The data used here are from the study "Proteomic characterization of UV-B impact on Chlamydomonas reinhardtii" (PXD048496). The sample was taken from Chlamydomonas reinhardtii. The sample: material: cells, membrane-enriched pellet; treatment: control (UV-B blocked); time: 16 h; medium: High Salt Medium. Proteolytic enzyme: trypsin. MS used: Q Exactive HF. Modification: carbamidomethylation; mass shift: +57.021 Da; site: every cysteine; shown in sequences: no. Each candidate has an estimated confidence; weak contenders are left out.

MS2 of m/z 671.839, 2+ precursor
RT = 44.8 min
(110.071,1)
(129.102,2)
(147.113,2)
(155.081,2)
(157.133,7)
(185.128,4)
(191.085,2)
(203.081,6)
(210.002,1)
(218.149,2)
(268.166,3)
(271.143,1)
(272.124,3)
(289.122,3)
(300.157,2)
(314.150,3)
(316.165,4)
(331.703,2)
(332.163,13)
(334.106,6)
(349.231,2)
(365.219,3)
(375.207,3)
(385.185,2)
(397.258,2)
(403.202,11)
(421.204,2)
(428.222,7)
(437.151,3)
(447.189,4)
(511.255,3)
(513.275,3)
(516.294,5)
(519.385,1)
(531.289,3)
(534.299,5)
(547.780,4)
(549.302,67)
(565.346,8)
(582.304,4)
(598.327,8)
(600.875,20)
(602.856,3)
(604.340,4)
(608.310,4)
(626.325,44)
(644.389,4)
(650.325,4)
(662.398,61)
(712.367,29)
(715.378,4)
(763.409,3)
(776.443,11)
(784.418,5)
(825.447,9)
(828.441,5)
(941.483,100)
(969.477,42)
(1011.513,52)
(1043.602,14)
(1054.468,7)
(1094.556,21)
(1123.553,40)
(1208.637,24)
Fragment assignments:
129.102  y1-18
147.113  y1
157.133  a2
185.128  b2
218.149  y2
268.166  b3-64
300.157  internal-ADL
314.150  b3-18
332.163  b3
334.106  internal-M[Oxidation]AD
365.219  y3
375.207  a4
385.185  b4-18
403.202  b4
447.189  internal-IM[Oxidation]AD
531.289  y5-18
549.302  y5
712.367  y6
825.447  y7
1011.513  y9
1094.556  y10-64
Putative IDs:
  AIM[Oxidation]ADLYPSFAK | 99%
Bond coverage: 9 of 11 | Protein: Photosystem I P700 chlorophyll a apoprotein A1 (psaA, P12154) | Species: Chlamydomonas reinhardtii